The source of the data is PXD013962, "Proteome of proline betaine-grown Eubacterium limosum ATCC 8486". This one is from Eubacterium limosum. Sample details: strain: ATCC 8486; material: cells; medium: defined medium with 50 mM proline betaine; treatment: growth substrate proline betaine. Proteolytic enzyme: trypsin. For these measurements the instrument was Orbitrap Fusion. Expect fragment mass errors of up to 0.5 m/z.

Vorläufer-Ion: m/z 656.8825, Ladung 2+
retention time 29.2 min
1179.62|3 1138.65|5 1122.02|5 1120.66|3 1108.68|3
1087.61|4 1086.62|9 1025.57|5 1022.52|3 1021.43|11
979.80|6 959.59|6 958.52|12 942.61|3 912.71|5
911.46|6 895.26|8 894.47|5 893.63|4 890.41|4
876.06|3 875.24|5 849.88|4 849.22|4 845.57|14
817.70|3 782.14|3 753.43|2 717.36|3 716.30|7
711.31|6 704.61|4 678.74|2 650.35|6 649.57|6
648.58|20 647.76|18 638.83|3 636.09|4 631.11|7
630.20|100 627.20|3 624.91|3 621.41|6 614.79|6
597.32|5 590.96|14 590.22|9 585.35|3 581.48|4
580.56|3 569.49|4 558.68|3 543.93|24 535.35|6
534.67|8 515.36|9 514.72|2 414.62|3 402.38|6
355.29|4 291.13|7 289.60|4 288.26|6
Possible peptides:
1) LIQLENSINIR | firm
Modified residues: none
Monoisotopic mass: 1311.7510 Da
Precursor mass error: -0.5 ppm
Explained intensity: 35%
Residues whose order the peaks leave open: none
Identified fragments:
- y2+, 288.26
- y3+, 402.38
- y4+, 515.36
- y6+, 716.30
- y7+, 845.57
- y8+, 958.52
- y9+, 1086.62
- y9++, 543.93
- b3+, 355.29
- b5+, 597.32
- b6+, 711.31
- b8+, 911.46
- b9+, 1025.57
- b10+, 1138.65
- y5-NH3+, 585.35
- b8-H2O+, 893.63
- b8-NH3+, 894.47
- b10-H2O+, 1120.66
- p-H2O++, 647.76
- y6+ 13C, 717.36
- y8+ 13C, 959.59
- y9+ 13C, 1087.61